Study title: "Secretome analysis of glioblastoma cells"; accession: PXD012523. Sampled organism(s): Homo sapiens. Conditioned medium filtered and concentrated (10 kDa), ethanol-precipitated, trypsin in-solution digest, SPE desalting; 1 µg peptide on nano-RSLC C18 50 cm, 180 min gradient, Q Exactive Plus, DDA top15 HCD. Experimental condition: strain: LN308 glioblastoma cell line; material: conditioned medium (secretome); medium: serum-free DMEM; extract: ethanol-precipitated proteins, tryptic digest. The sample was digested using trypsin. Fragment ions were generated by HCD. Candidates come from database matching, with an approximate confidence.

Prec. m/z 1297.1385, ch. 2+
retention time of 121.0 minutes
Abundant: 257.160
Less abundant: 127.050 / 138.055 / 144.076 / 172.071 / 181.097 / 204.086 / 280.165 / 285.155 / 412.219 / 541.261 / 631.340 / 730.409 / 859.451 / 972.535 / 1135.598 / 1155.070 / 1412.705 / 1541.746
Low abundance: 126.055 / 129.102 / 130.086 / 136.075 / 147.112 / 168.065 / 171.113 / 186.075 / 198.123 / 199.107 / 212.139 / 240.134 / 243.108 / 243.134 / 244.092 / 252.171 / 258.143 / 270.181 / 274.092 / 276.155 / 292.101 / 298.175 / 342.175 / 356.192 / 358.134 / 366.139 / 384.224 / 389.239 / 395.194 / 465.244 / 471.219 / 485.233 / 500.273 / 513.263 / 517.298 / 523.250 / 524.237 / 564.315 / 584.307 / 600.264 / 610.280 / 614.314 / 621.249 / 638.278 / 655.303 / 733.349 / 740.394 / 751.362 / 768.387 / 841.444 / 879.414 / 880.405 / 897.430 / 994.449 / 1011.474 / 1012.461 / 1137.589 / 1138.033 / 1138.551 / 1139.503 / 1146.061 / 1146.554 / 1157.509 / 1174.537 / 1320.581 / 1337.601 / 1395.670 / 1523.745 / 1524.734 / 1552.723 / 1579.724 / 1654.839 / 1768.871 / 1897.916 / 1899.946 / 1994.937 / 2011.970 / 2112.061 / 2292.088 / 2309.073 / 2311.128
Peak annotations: y1 +K at 147.11; y2 +E at 276.16; y3 +L at 389.24; y4 +Q at 517.30; y5 +N at 631.34; y6 +V at 730.41; y7 +E at 859.45; y8 +L at 972.54; y9 +Y at 1135.60; y11 +NY at 1412.71; y12 +E at 1541.75; y13 +L at 1654.84; y14 +N at 1768.87; y15 +E at 1897.92; y16 +N at 2011.97; y19^2 +PTV at 1155.07; b1 +[Carbamidomethyl]-N at 172.07; b2 +I at 285.16; y1-18 at 129.10; y1-17 at 130.09; y2-18 at 258.14; y4-17 at 500.27; y5-17 at 614.31; y7-18 at 841.44; y11-17 at 1395.67; y12-18 at 1523.75; y16-17 at 1994.94; y19-17 at 2292.09; y19-18^2 at 1146.06; y19-17^2 at 1146.55; b4-18 at 465.24; b5-18 at 564.32; a1 at 144.08; a2 at 257.16; int. PT-28 at 171.11; int. PT-18 at 181.10; int. PT at 199.11; int. NQ at 243.11; int. LE at 243.13; int. NE at 244.09; int. PTV-18 at 280.17; int. PTV at 298.18; int. VNQ at 342.18; int. NQL at 356.19; int. NEN at 358.13; int. PTVN at 412.22; int. NENL at 471.22; int. NQLE at 485.23; int. PTVNE at 541.26; int. PTVNEN at 655.30; imm(Y) at 136.08
Best match: [Carbamidomethyl]-NIPTVNENLENYYLEVNQLEK
Probability correct: 0.90
Formula: C114H177N29O40; Precursor mass error: -3.2 ppm; Backbone bonds with an ion: 17 of 20; Protein: Lumican (LUM, P51884)